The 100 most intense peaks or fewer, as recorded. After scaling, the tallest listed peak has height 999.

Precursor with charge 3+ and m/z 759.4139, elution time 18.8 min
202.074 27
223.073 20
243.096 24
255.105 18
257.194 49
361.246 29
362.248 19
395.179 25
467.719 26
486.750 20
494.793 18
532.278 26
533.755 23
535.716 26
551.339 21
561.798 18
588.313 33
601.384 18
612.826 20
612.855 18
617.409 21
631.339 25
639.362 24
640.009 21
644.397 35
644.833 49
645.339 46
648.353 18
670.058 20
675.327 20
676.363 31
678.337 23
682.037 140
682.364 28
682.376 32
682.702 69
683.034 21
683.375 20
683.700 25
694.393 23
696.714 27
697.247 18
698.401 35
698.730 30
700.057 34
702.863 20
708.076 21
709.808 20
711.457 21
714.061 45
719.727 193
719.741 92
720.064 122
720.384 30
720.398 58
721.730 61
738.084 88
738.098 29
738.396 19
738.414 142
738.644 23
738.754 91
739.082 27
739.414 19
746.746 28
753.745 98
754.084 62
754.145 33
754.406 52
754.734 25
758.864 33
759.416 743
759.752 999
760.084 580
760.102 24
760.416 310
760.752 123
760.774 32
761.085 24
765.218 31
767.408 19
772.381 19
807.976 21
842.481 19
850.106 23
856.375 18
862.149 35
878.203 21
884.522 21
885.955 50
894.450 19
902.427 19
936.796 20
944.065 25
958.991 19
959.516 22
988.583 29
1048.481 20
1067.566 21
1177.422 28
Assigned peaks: y3+ 361.246; y5+ 617.409; y9+ 988.583; y9++ 494.793; y10++ 551.339; y16++ 807.976; y19++ 944.065; y21+++ 721.730; b2+ 243.096; b13++ 644.833; b18++ 894.450; b16-NH3++ 772.381; b18-NH3++ 885.955; parent-CH4SO+++ 738.084; parent-NH3+++ 753.745; parent+++ 759.416; b13++ isotope 645.339; parent-CH4SO+++ isotope 738.414; parent-CH4SO+++ 2nd isotope 738.754; parent-CH4SO+++ 3rd isotope 739.082; parent-NH3+++ isotope 754.084; parent+++ isotope 759.752; parent+++ 2nd isotope 760.084; parent+++ 3rd isotope 760.416
Candidate sequences:
* (+42.01)-AEM(+15.99)GSKGVTAGKIASNVQKKLT	probable, 90%
Molecular formula: C96H170N28O33S; Error: -0.3 ppm; Intensity explained: 59%; Protein match: Myc box-dependent-interacting protein 1 (Bin1, O08539); Position in protein: 2-23; Residues the ladder does not order: G4-K6, G7-K12, A14-V17, K20-T22

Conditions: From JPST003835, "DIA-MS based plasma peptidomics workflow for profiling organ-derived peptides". The sample analysed here came from Mus musculus. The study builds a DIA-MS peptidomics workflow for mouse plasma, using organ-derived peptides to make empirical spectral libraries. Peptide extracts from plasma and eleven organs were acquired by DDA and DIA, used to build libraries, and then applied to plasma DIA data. Recorded for this sample: material: cerebellum; extract: endogenous peptide extract. Take into account that no protease digestion was applied to these peptides. The data come from timsTOF HT.